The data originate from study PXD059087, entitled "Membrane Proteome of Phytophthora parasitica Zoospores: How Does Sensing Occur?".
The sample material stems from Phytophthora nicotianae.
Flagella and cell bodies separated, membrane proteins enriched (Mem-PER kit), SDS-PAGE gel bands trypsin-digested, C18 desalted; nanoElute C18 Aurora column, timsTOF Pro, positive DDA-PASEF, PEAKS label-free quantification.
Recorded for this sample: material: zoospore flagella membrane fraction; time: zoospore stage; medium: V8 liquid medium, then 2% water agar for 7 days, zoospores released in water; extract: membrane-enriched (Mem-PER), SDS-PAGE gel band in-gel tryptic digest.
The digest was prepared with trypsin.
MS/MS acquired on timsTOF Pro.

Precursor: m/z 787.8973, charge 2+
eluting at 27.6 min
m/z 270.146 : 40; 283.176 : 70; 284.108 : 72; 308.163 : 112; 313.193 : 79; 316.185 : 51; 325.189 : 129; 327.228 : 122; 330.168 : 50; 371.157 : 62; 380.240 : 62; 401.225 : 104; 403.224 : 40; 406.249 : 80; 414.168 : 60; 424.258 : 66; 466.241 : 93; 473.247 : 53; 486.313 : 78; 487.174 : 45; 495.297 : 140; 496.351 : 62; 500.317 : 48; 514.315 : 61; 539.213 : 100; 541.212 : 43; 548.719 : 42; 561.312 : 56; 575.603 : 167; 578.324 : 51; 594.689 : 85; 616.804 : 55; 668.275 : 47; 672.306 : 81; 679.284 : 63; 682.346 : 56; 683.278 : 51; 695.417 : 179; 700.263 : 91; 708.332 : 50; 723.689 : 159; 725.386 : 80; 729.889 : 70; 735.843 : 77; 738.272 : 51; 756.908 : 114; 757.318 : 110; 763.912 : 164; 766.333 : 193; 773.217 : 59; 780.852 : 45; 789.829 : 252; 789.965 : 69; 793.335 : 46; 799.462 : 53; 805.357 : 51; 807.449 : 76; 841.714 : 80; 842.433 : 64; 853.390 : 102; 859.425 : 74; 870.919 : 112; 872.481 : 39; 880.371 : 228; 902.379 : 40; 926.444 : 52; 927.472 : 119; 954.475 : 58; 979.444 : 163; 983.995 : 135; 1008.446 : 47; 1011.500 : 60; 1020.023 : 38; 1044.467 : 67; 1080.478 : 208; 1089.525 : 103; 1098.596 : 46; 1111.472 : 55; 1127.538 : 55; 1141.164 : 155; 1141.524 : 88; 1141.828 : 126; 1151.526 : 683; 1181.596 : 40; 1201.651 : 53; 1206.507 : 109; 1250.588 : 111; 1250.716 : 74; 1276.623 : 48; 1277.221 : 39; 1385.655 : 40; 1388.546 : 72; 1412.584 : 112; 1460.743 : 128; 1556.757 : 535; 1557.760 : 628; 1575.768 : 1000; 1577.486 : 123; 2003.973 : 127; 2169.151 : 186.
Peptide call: NPIVATVSDDETWK [0.99]
Formula: C69H107N17O25; Calculated monoisotopic mass: 1573.7624 Da; Precursor mass error: +11.2 ppm; Intensity explained: 23%; Bond coverage: 9 of 13; Residues whose order the peaks leave open: D9-E11, T12-K14
Peak identities: b3-NH3 = 308.16 | b3 = 325.19 | b4-H2O = 406.25 | b4 = 424.26 | b5 = 495.30 | b6-H2O = 578.32 | y11-H2O++ = 616.80 | y12++ = 682.35 | b7 = 695.42 | y6 = 793.34 | y7 = 880.37 | y8 = 979.44 | y9 = 1080.48 | b11 = 1141.52 | y10 = 1151.53 | y11 = 1250.59 | y13 = 1460.74